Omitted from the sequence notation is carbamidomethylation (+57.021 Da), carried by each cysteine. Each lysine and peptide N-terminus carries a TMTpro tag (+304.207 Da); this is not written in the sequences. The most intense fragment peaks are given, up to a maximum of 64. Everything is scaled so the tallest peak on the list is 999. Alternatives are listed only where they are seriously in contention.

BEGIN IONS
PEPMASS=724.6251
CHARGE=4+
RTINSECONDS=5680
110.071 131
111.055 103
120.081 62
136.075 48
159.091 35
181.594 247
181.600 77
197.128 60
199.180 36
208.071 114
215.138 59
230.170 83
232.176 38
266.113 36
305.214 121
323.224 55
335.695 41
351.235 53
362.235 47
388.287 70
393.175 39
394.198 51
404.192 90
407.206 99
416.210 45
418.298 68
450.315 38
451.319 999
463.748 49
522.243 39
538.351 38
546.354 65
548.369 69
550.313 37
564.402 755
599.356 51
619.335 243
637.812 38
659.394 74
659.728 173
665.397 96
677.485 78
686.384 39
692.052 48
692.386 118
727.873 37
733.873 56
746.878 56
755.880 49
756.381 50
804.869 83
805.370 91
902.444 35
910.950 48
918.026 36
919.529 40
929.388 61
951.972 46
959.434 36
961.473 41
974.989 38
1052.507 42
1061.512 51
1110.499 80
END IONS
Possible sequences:
- GSTS[+79.9663]PDLLMHQGPPDTAEIIK (prob. 0.90)
Modified residues: phosphorylation on S4
Formula: C111[13C]14H206N27[15N]4O42PS
Bonds covered: 8 of 20
Fragment matches:
ion	m/z
imm H	110.071
tag ion	305.214
b(1)	362.235
y(1)	451.319
b(3)	550.313
y(2)	564.402
b(4)-H3PO4	619.335
y(3)	677.485
b(12)-H3PO4^2+	755.880
b(12)-H3PO4^2+ isotope	756.381
b(12)^2+	804.869
b(12)^2+ isotope	805.370
b(6)	929.388
b(15)^2+	959.434

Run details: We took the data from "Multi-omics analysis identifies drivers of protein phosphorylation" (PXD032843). Organism(s): Mus musculus. Conditions of this sample: strain: Collaborative Cross strains (mixed in multiplex); material: heart; treatment: fasted 6 hours; extract: Fe-NTA phosphopeptide enrichment; multiplexed samples: male and female mice of 58 Collaborative Cross strains plus pooled reference. For digestion, trypsin was used. The experiment used HCD for fragmentation.